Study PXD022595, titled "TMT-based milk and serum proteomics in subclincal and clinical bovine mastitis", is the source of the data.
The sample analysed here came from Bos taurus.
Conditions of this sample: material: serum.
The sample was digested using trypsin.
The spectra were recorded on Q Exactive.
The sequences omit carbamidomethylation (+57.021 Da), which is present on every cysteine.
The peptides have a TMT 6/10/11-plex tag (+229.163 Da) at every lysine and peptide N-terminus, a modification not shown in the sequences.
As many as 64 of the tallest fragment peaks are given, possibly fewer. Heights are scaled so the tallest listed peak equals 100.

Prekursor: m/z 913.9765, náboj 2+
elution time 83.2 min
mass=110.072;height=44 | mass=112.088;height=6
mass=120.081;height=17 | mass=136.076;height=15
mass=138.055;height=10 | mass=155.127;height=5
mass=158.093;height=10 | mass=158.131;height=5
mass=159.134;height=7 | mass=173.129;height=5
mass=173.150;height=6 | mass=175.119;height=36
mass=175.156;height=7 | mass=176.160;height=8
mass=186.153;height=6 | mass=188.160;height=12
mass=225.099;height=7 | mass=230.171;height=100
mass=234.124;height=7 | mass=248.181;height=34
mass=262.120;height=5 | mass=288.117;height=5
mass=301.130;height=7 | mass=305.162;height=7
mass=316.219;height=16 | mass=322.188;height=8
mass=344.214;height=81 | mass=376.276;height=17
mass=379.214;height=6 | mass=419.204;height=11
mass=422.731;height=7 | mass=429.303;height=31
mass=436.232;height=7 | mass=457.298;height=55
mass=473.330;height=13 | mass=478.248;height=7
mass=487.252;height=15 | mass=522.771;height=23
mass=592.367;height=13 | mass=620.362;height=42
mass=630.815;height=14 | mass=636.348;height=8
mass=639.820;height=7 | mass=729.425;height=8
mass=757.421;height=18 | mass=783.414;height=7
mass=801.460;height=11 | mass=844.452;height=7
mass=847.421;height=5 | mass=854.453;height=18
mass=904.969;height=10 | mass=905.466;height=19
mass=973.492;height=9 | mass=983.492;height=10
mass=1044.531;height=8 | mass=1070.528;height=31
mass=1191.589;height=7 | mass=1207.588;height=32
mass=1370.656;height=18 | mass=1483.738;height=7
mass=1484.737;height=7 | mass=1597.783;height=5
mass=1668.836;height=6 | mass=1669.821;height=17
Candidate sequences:
1) NLYHSEAFSINFR, 99%
Elemental formula: C81[13C]4H124N21[15N]O23
Calculated monoisotopic mass: 1825.9314 Da
Error: +3.8 ppm
Bonds covered: 12 of 12
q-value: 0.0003
Source protein: Alpha-1-antiproteinase (SERPINA1, P34955)
Position in protein: 158-170
Annotation:
110.072,imm. H
112.088,imm. R-NH3
120.081,imm. F
136.076,imm. Y
158.093,y1-NH3
175.119,y1
225.099,internal HS
230.171,cleaved tag
234.124,internal NF-CO
262.120,internal NF
288.117,internal SEA
301.130,internal YH
305.162,y2-NH3
316.219,a1
322.188,y2
344.214,b1
419.204,y3-NH3
429.303,a2
436.232,y3
457.298,b2
478.248,b6-H2O^2
487.252,b6^2
522.771,b7^2
592.367,a3
620.362,b3
630.815,b9-H2O^2
636.348,y5
639.820,b9^2
729.425,a4
757.421,b4
783.414,y6
844.452,b5
854.453,y7
904.969,p-H2O^2
905.466,p-NH3^2
973.492,b6
983.492,y8
1044.531,b7
1070.528,y9
1207.588,y10
1370.656,y11
1483.738,y12
1484.737,y12 isotope